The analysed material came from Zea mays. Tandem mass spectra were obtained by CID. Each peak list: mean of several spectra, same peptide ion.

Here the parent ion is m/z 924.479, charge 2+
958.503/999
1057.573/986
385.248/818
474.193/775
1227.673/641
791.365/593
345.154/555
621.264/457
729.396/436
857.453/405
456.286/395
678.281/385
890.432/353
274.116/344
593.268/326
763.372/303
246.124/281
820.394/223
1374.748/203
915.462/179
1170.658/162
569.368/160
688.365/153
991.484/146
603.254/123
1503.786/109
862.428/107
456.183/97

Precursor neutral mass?
Evaluating 2 × (m/z − 1.00728) gives 1846.943 Da.

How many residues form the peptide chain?
Residue count: 16.

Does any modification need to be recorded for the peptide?
Yes, as follows: carbamidomethylation on C1 and carbamidomethylation on C11.

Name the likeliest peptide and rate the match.
C[Carbamidomethyl]LAEFGIVTQC[Carbamidomethyl]LAPLR
Match confidence: 0.99
Alternative assignments: none close

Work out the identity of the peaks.
a2 at 246.124, b2 at 274.116, b3 at 345.154, y3 at 385.248, b4-H2O at 456.183, y4 at 456.286, b4 at 474.193, y5 at 569.368, a5 at 593.268, b5-H2O at 603.254, b5 at 621.264, b6 at 678.281, y6 at 729.396, a7 at 763.372, b7 at 791.365, y7 at 857.453, a8 at 862.428, b8 at 890.432, p-H2O 2+ at 915.462, y8 at 958.503, b9 at 991.484, y9 at 1057.573, y10 at 1170.658, y11 at 1227.673, y12 at 1374.748, y13 at 1503.786

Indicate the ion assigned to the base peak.
m/z 958.503 = y8; the last 8 residues (TQCLAPLR), charge 1+.

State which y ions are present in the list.
y3, y4, y5, y6, y7, y8, y9, y10, y11, y12 and y13.